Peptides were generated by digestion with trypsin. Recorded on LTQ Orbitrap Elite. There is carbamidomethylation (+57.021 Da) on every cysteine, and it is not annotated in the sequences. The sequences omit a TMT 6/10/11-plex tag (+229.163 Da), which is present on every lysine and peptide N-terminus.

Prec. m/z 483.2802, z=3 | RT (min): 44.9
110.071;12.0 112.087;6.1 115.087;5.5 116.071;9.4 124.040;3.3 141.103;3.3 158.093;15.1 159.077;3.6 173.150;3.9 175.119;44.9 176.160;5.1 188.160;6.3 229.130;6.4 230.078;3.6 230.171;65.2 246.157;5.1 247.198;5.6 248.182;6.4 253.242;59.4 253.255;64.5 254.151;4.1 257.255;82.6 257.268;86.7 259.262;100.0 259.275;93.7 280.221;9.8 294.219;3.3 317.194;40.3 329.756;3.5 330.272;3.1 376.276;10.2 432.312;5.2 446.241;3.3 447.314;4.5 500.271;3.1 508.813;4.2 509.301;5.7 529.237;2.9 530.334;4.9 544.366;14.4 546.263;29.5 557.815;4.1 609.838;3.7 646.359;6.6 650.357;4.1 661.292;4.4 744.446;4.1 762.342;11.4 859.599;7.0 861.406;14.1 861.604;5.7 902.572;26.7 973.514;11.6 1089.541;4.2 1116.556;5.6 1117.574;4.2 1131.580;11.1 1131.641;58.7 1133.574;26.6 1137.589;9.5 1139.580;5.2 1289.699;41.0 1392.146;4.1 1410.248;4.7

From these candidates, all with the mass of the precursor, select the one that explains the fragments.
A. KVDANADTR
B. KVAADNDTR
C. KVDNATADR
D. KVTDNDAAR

D
How many b and y ions does each candidate match? 4 for A, 4 for B, 4 for C and 11 for D.

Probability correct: 0.99
Identified fragments: 230.171 whole tag | 1131.641 b6 | 175.119 y1 | 317.194 y3 | 546.263 y5 | 902.572 b4 | 158.093 y1-NH3 | 861.406 y8 | 762.342 y7 | 229.130 y2-NH3 | 112.087 imm R-NH3 | 246.157 y2 | 661.292 y6 | 508.813 b5++ | 557.815 b6-NH3++ | 294.219 b1++ | 529.237 y5-NH3